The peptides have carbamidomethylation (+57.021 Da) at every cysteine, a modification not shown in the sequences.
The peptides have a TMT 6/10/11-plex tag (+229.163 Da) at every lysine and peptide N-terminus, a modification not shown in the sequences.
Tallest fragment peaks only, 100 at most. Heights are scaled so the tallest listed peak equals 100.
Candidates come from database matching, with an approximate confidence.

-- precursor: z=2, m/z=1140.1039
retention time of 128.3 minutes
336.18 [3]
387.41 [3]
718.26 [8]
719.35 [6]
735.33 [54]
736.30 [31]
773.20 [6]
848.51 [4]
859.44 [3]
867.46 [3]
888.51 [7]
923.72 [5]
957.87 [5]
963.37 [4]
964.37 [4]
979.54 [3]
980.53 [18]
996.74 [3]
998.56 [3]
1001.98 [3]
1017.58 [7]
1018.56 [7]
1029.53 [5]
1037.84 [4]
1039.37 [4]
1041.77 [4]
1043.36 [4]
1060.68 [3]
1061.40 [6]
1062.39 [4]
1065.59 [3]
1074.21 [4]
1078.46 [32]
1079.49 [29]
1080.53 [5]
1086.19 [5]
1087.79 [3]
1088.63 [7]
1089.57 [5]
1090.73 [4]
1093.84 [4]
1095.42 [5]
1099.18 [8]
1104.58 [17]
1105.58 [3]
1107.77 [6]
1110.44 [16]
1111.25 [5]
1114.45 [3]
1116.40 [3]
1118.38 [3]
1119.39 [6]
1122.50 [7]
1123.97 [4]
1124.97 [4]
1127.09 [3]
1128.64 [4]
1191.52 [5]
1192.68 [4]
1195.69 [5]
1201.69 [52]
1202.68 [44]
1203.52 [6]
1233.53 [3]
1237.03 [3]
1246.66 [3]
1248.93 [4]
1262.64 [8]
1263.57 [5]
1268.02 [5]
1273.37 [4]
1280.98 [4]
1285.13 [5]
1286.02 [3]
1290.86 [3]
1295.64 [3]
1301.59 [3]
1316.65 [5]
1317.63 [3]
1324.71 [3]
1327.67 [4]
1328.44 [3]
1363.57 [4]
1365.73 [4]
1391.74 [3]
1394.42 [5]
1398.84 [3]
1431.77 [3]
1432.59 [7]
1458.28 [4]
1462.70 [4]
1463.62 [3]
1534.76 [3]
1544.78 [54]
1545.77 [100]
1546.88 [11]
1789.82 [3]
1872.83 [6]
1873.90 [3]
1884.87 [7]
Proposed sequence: QFLQAAEAIDDIPFGITSN
Assignment confidence: strong, 90%
Molecular formula: C100[13C]4H160N23[15N]O33; Precursor error: +10.9 ppm; Bond coverage: 8 of 18; Source protein: Protein disulfide-isomerase (P4HB, P07237); Residues: 171-189; Measured neutral mass: 2278.193 Da; Peptide ends: one end was not made by the enzyme
What each peak is:
718.26 y7-NH3
735.33 y7
736.30 y7 M+1
848.51 y8
888.51 b6
1017.58 b7
1078.46 y10
1088.63 b8
1089.57 b8 M+1
1191.52 y11
1192.68 y11 M+1
1201.69 b9
1202.68 b9 M+1
1262.64 y12
1263.57 y12 M+1
1316.65 b10
1317.63 b10 M+1
1391.74 y13
1431.77 b11
1462.70 y14
1463.62 y14 M+1
1544.78 b12

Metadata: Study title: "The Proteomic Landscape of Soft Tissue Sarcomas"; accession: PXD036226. The sample originates from Homo sapiens. Experimental condition: material: formalin-fixed paraffin-embedded tumour tissue; clinical group: soft tissue sarcoma; mixed: 10 sarcoma patient samples plus pooled reference; fraction: high-pH fraction 05. Proteins were digested with trypsin. The instrument in this experiment was Orbitrap Fusion Lumos; ions were fragmented by CID. MS2 resolution: low (0.5 m/z tolerance).